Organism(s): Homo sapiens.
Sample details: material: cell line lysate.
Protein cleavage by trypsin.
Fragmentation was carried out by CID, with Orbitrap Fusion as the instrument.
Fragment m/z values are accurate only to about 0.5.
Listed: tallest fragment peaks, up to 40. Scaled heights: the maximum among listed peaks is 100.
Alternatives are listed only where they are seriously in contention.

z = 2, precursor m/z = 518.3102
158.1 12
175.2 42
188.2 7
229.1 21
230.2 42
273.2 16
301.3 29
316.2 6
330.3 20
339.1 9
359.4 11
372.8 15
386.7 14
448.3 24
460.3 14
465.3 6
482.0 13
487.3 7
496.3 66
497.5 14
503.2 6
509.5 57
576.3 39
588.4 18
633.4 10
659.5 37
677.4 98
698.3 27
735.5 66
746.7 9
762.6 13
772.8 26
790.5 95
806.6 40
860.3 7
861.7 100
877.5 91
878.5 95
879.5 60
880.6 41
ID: [+229.1629]-AFQTIAR
How sure: moderate, 80%
Could also be: [+229.1629]-AFQTLAR (very low, 15%)
I/L variants: identical fragment masses.
Measured neutral mass: 1034.606 Da
Assignments for the leading candidate: [(861.7, "b6+"), (677.4, "b4+"), (790.5, "b5+"), (735.5, "y6+"), (509.5, "parent-H2O++"), (175.2, "y1+"), (576.3, "b3+"), (301.3, "b1+"), (448.3, "b2+"), (229.1, "y2-NH3+"), (588.4, "y5+"), (273.2, "a1+"), (460.3, "y4+"), (762.6, "a5+"), (158.1, "y1-NH3+"), (359.4, "y3+ or y6-H2O++")]